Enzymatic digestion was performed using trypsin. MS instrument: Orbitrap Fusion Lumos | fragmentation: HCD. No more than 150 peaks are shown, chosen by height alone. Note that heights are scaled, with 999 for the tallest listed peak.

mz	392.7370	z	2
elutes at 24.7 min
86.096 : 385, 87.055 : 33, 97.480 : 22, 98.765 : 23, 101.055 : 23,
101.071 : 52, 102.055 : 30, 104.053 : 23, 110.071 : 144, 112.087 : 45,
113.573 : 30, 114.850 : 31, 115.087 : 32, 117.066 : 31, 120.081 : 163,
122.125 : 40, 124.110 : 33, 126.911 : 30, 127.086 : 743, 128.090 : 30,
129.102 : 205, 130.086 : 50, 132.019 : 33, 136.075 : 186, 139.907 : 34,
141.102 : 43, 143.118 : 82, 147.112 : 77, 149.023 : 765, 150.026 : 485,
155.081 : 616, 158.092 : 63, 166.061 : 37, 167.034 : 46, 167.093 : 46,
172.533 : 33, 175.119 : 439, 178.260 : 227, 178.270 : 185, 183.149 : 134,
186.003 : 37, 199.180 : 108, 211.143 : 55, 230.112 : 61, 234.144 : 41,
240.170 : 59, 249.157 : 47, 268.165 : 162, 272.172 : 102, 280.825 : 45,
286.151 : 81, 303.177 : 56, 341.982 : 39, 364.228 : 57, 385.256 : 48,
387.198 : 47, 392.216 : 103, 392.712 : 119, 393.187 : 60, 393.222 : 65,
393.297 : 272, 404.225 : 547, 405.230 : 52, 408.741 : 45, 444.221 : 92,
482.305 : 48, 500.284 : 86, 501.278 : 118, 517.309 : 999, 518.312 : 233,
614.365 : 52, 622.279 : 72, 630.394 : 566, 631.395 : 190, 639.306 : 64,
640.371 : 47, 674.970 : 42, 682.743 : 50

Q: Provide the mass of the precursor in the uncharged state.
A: By the relation M = (m/z − 1.00728) × 2, M is 783.459 Da.

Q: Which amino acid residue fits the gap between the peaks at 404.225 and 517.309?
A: For a gap of 113.084, the match is leucine or isoleucine (L/I), with residue mass 113.084.

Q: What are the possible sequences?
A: GPILTQR - 99%

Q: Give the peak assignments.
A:
ion	m/z
y4	517.309
a2	127.086
b2	155.081
y5	630.394
y3	404.225
y1	175.119
immonium L/I	86.096
y4 iso1	518.312
y5 iso1	631.395
b3	268.165
internal PI-CO	183.149
y4-NH3	500.284
y2-NH3	286.151
y1-NH3	158.092
internal TQ	230.112
a3	240.170
y6^2+	364.228
y2	303.177
internal PI	211.143
immonium Q	101.071
y3 iso1	405.230
y3-NH3	387.198
immonium R-NH3	112.087
a2 iso1	128.090

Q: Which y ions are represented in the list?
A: y1, y2, y3, y4, y5 and y6.